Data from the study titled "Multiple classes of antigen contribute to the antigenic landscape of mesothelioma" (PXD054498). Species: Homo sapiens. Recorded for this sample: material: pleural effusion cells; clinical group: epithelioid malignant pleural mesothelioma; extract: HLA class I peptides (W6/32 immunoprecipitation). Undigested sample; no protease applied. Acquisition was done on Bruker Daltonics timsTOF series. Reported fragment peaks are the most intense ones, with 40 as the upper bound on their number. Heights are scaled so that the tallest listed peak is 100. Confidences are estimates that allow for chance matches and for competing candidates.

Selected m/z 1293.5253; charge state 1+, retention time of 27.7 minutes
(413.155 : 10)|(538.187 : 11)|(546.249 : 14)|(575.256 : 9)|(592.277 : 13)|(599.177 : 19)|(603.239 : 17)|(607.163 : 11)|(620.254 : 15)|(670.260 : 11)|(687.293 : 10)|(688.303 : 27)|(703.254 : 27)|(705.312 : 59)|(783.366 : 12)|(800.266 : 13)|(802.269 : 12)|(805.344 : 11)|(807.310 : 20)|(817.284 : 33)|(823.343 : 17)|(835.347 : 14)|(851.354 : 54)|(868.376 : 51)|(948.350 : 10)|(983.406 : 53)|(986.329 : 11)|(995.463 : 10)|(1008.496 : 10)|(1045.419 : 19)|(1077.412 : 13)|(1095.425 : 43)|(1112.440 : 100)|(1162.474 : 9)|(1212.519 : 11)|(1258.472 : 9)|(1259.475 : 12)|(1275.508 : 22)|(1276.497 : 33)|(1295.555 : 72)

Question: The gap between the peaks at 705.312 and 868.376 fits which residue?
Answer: A difference of 163.064 is observed; it matches tyrosine (Y), residue mass 163.063.

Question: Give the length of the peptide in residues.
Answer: 10 residues in total.

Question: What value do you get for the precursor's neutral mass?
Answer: With 1.00728 as the proton mass, (m/z − 1.00728) × 1 = 1292.518 Da.

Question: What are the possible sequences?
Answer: FTDLNNYDEY (very high)

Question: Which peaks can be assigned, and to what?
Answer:
687.293 → b6-H2O
688.303 → b6-NH3
703.254 → y5
705.312 → b6
800.266 → y6-NH3
817.284 → y6
851.354 → b7-NH3
868.376 → b7
983.406 → b8
1045.419 → y8
1095.425 → b9-NH3
1112.440 → b9
1275.508 → precursor-H2O
1276.497 → precursor-NH3